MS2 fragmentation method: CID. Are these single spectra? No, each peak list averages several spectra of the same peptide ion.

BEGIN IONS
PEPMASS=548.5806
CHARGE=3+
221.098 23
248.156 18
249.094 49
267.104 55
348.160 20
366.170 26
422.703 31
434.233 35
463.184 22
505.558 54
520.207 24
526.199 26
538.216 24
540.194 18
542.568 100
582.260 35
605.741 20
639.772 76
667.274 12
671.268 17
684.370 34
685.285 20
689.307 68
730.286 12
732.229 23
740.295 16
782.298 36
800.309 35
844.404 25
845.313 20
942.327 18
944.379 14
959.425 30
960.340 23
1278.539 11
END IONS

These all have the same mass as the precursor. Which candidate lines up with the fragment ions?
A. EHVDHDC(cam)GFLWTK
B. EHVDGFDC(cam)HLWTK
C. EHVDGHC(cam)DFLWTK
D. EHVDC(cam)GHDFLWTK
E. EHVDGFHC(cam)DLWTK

B: EHVDGFDC(cam)HLWTK.

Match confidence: very high, 99%
Interpreted peaks: 248.156 = y2, 249.094 = b2-H2O, 267.104 = b2, 348.160 = b3-H2O, 366.170 = b3, 422.703 = y6²⁺, 434.233 = y3, 463.184 = b4-H2O, 505.558 = y12³⁺, 520.207 = b5-H2O, 526.199 = DC(cam)HL internal, 538.216 = b5, 540.194 = b9-H2O²⁺, 542.568 = precursor-H2O³⁺, 582.260 = y9²⁺, 605.741 = b10²⁺, 639.772 = y10²⁺, 667.274 = b6-H2O, 684.370 = y5, 685.285 = b6, 689.307 = y11²⁺, 740.295 = b12-H2O²⁺, 782.298 = b7-H2O, 800.309 = b7, 844.404 = y6, 942.327 = b8-H2O, 959.425 = y7, 960.340 = b8, 1278.539 = y10